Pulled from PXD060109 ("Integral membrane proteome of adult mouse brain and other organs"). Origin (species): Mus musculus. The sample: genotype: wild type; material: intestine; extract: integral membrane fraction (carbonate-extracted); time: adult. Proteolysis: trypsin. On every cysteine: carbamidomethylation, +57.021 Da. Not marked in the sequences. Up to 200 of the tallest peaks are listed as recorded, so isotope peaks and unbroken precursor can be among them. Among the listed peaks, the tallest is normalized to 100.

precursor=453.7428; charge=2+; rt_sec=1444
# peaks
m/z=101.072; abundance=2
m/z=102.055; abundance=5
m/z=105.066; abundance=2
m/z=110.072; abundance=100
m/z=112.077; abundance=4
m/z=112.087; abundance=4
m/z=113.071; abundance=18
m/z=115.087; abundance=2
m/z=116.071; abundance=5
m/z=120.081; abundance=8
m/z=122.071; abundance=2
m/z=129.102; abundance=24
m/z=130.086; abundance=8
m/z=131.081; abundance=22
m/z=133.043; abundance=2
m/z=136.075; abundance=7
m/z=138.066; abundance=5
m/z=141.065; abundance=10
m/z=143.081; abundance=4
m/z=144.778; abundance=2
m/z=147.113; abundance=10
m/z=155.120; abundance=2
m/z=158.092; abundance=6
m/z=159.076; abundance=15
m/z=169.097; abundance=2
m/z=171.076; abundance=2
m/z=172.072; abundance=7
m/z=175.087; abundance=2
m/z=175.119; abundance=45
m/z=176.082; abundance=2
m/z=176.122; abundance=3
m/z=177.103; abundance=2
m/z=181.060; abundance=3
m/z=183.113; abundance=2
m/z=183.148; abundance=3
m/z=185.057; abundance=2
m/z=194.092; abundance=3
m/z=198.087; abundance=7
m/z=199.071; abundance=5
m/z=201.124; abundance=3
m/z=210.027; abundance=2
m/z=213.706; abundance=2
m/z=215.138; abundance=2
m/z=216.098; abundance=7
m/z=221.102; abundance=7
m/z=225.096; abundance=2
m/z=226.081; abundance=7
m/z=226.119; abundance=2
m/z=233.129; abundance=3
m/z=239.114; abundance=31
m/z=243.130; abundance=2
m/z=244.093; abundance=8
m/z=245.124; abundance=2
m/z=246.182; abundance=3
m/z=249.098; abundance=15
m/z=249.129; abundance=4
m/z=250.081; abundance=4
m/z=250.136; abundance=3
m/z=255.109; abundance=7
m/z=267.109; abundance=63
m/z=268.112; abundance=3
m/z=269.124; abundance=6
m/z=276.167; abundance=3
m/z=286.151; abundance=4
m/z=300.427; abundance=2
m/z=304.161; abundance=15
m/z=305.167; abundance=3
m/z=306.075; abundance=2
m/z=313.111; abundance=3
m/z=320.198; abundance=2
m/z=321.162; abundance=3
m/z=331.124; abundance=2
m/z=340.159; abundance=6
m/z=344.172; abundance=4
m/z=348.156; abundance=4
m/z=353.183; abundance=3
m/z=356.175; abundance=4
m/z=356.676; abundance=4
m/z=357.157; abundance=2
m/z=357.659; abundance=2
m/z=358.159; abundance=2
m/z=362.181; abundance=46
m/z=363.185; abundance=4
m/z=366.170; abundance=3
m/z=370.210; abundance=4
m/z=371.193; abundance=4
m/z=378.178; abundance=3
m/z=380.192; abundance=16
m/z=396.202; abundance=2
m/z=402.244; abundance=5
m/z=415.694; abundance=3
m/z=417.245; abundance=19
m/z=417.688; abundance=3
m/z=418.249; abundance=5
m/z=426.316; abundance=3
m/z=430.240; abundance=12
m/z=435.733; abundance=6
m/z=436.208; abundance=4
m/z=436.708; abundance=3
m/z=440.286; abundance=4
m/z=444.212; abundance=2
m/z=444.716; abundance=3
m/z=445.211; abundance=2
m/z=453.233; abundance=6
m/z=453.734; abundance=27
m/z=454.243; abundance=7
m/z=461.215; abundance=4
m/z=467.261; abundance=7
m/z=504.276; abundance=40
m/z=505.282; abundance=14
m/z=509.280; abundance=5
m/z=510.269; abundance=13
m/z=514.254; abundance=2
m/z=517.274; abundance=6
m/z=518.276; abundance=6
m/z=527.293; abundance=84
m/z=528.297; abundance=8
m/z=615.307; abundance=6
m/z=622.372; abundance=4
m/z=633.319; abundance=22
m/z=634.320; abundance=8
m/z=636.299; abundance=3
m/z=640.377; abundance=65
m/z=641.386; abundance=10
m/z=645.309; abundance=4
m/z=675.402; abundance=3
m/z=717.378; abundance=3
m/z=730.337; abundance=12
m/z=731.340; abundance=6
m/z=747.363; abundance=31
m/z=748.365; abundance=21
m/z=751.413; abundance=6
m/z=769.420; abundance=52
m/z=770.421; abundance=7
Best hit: HELPPASR, high
Formula: C39H63N13O12 | Precursor mass error: -1.0 ppm | Matched intensity: 52% | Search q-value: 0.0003 | From protein: Sterol O-acyltransferase 2 (Soat2, O88908) | Residues: 225-232 | Taxon: Mus musculus | Neutral mass: 905.471 Da | Stretches of unproven order: P5-S7
Ions assigned:
m/z 102.055: immonium E
m/z 110.072: immonium H
m/z 112.087: immonium R-NH3
m/z 131.081: internal AS-CO
m/z 141.065: internal AS-H2O
m/z 158.092: y1-NH3+
m/z 159.076: internal AS
m/z 169.097: internal PA
m/z 175.119: y1+
m/z 176.122: y1+ M+1
m/z 239.114: a2+
m/z 245.124: y2-NH3+
m/z 249.098: b2-H2O+
m/z 267.109: b2+
m/z 268.112: b2+ M+1
m/z 353.183: internal PPAS
m/z 362.181: b3-H2O+
m/z 363.185: b3-H2O+ M+1
m/z 380.192: b3+
m/z 430.240: y4+
m/z 509.280: y5-H2O+
m/z 510.269: y5-NH3+
m/z 527.293: y5+
m/z 528.297: y5+ M+1
m/z 622.372: y6-H2O+
m/z 640.377: y6+
m/z 641.386: y6+ M+1
m/z 751.413: y7-H2O+
m/z 769.420: y7+
m/z 770.421: y7+ M+1